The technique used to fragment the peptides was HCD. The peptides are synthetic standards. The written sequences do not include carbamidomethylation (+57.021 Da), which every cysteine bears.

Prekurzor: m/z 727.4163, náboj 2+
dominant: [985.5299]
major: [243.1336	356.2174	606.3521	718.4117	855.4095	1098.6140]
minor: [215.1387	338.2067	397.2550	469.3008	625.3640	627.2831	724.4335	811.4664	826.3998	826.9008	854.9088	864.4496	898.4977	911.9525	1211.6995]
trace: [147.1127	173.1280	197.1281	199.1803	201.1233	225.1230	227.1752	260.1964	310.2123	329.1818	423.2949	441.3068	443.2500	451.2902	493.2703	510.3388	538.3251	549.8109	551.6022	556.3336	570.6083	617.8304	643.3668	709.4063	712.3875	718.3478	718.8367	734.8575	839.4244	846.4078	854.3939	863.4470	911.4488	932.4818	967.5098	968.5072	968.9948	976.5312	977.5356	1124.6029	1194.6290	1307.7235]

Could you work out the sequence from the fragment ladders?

The precursor has m/z 727.4163 and charge 2+, which gives a neutral mass of 1452.818 Da.

y series (read from the C-terminus; start 19.018, water plus a proton):
y1 147.1127: +128.0949 = K
y2 260.1964: +113.0837 = L/I
y3 397.2550: +137.0586 = H
y4 510.3388: +113.0838 = L/I
y5 625.3640: +115.0252 = D
y6 724.4335: +99.0695 = V
y7 811.4664: +87.0329 = S
y8 898.4977: +87.0313 = S
y9 985.5299: +87.0322 = S
y10 1098.6140: +113.0841 = L/I
y11 1211.6995: +113.0855 = L/I
Last y ion to whole peptide (MH+): 242.13 = possibly E + L/I, or K + N

Reading the b ions from the N-terminus, with a proton (1.007) as the start:
b2 243.1336: +242.1263 = possibly E + L/I, or K + N
b3 356.2174: +113.0838 = L/I
b4 469.3008: +113.0834 = L/I
b5 556.3336: +87.0328 = S
b6 643.3668: +87.0332 = S
b 1194.6290: +551.2622 = a gap, not read here
b 1307.7235: +113.0945 = L/I
From the end of the b ladder to the whole peptide (MH+, less water): 128.09 = K

Result: (242.1263 Da)LLSSSVDLHLK, incomplete where a mass is shown. I and L are not distinguished.

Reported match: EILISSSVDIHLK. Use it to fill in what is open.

242.1263 Da is EI, whose residues add up to 242.127.
The peptide's calculated mass is 1452.819 Da.

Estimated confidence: firm, 99%
Annotation:
y(1) 147.1127
y(2) 260.1964
y(3) 397.2550
y(4) 510.3388
y(5) 625.3640
y(6) 724.4335
y(7) 811.4664
y(8) 898.4977
y(9) 985.5299
y(9)++ 493.2703
y(10) 1098.6140
y(10)++ 549.8109
y(11) 1211.6995
y(11)++ 606.3521
b(2) 243.1336
b(3) 356.2174
b(4) 469.3008
b(5) 556.3336
b(6) 643.3668
b(11) 1194.6290
b(12) 1307.7235
y(9)-NH3 968.5072
b(2)-H2O 225.1230
b(3)-H2O 338.2067
b(4)-H2O 451.2902
b(5)-H2O 538.3251
b(7)-H2O 712.3875
a(2) 215.1387
a(4) 441.3068
parent-H2O++ 718.4117
IS-CO internal 173.1280
IL-CO internal 199.1803
IS internal 201.1233
IL internal 227.1752